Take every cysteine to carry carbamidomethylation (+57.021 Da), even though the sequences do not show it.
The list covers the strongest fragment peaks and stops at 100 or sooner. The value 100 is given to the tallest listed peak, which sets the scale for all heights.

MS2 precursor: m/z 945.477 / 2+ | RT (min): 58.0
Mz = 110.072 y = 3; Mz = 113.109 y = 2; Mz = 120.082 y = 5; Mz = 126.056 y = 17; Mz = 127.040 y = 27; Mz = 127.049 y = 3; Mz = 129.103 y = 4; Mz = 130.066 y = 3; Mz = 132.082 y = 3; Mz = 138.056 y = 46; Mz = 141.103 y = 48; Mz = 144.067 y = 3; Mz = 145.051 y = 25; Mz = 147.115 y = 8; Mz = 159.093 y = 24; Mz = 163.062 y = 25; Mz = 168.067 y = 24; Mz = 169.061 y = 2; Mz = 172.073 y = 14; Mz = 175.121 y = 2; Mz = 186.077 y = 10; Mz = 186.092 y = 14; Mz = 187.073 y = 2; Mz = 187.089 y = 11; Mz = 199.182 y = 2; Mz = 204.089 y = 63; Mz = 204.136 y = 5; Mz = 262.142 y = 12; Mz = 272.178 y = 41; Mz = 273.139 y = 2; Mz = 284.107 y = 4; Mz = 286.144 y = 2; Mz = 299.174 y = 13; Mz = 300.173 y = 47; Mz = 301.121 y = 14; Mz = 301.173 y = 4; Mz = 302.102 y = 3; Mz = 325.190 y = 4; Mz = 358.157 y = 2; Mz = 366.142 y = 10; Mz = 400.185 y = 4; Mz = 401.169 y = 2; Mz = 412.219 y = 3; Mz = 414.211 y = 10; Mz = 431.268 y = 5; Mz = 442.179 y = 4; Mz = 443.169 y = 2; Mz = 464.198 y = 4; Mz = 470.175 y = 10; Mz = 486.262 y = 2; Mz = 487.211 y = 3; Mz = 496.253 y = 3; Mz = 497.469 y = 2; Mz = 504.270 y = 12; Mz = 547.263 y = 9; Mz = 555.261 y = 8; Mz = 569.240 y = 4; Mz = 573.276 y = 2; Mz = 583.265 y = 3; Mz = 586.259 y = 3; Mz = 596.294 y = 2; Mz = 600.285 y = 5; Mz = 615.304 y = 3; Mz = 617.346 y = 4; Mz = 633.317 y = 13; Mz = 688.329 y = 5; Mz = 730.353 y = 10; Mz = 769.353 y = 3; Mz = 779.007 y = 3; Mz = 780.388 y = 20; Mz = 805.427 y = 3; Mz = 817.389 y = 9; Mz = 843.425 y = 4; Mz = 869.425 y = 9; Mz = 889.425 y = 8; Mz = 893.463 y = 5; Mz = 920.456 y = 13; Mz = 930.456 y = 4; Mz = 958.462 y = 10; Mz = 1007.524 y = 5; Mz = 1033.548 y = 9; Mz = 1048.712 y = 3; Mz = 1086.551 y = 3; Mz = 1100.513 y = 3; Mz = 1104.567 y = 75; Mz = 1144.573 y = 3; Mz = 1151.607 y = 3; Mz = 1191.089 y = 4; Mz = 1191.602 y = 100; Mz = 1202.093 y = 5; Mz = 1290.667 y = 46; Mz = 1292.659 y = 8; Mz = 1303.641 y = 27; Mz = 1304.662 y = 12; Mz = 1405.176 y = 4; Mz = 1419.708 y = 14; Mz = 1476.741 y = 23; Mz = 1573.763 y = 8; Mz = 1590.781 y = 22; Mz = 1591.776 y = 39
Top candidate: IWNGEVSPNLFEEIDK (99%)
Fragment annotation: {"1191.602": "y10", "1104.567": "y9", "300.173": "b2", "1290.667": "y11", "272.178": "a2", "1591.776": "y14+i", "159.093": "imm W", "1476.741": "y13", "1590.781": "y14", "780.388": "y6", "172.073": "int(NG)", "1419.708": "y12", "633.317": "y5", "262.142": "y2", "504.270": "y4", "414.211": "b3", "730.353": "y13-17^2", "1573.763": "y14-17", "147.115": "y1", "1007.524": "y8", "600.285": "b5", "120.082": "imm F", "893.463": "y7", "400.185": "int(NGEV)", "325.190": "int(PNL)", "129.103": "y1-18", "1086.551": "y9-18", "583.265": "b5-17", "769.353": "b7-17", "487.211": "int(EEID)", "615.304": "y5-18", "596.294": "y10^2", "486.262": "y4-18", "187.073": "int(GE)", "286.144": "int(GEV)", "169.061": "int(GE-18)", "358.157": "int(WNG)"}

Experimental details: Species of origin: Homo sapiens. The experiment used HCD for fragmentation.